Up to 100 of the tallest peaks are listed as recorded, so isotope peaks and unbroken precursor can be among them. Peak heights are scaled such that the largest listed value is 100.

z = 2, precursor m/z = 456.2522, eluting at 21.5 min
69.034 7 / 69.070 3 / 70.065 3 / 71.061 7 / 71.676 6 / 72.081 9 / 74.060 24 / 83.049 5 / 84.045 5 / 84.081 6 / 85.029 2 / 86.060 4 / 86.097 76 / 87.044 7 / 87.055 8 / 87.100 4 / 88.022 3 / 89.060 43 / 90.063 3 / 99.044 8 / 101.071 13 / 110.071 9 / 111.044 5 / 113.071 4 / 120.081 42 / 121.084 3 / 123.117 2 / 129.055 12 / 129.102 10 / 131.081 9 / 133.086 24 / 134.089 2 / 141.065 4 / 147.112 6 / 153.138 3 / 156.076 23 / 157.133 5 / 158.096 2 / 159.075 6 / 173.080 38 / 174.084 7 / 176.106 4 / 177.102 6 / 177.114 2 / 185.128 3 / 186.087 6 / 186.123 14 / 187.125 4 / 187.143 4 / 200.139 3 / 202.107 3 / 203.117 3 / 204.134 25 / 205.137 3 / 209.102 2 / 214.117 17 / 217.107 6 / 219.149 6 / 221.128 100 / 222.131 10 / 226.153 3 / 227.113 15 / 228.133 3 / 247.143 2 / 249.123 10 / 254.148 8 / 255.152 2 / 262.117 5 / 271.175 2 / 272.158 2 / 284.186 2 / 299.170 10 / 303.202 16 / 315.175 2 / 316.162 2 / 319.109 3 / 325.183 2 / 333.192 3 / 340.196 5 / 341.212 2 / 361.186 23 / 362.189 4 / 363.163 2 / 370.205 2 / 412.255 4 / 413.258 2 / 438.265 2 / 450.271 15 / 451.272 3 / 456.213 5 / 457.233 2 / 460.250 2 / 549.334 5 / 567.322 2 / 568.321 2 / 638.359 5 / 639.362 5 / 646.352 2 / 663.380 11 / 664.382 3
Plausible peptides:
1. TFNVFVGK [99%]
PTMs: none; Formula: C44H66N10O11; Bond coverage: 6 of 7; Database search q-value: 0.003; Protein: Peptidyl-prolyl cis-trans isomerase FKBP9 (FKBP9, O95302); Position in protein: 80-87; Observed mass: 910.490 Da
Labelled peaks: 72.081 (imm. V), 74.060 (a1+), 84.081 (imm. K-NH3), 87.055 (imm. N), 120.081 (imm. F), 121.084 (imm. F isotope), 129.102 (y1-H2O+), 147.112 (y1+), 186.123 (y2-H2O+), 187.125 (y2-H2O+ isotope), 204.134 (y2+), 205.137 (y2+ isotope), 221.128 (a2+), 222.131 (a2+ isotope), 249.123 (b2+), 303.202 (y3+), 361.186 (internal FNV), 362.189 (internal FNV isotope), 363.163 (b3+), 450.271 (y4+), 451.272 (y4+ isotope), 460.250 (internal NVFV), 549.334 (y5+), 646.352 (y6-NH3+), 663.380 (y6+), 664.382 (y6+ isotope)

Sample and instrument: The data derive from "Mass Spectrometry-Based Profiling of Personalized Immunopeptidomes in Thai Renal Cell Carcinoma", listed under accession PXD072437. The sample was taken from Homo sapiens. Enzyme: none (no digestion step). Spectrometer: Q Exactive HF.